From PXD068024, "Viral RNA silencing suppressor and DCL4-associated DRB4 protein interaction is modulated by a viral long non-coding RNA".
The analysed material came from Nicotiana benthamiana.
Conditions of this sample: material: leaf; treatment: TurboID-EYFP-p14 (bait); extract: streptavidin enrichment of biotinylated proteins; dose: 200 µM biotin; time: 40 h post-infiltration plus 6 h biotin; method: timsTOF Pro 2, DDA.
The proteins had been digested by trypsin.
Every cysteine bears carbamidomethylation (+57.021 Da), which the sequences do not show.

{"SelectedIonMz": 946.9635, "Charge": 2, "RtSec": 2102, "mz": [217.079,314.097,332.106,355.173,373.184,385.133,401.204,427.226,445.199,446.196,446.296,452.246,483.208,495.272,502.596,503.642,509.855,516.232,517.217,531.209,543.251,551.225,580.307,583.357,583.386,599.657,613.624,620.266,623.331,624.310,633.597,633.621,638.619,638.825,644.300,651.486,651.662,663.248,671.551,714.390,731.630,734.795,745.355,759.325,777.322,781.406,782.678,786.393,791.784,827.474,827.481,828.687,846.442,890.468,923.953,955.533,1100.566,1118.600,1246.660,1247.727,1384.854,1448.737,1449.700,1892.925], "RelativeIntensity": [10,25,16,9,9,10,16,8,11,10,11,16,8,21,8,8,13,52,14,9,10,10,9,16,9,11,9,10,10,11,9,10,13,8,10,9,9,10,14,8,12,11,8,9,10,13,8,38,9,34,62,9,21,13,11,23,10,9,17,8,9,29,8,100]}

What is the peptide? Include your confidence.
DSEIAMGAYQPFHLSVK
Confidence: 99%

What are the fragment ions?
m/z 446.296: y4
m/z 583.357: y5
m/z 827.474: y7
m/z 955.533: y8
m/z 1118.600: y9
m/z 1246.660: y11
m/z 1448.737: y13
m/z 781.406: y14(2+)
m/z 332.106: b3
m/z 445.199: b4
m/z 516.232: b5
m/z 314.097: b3-H2O
m/z 1892.925: precursor
m/z 401.204: internal SEIA
m/z 495.272: internal PFHL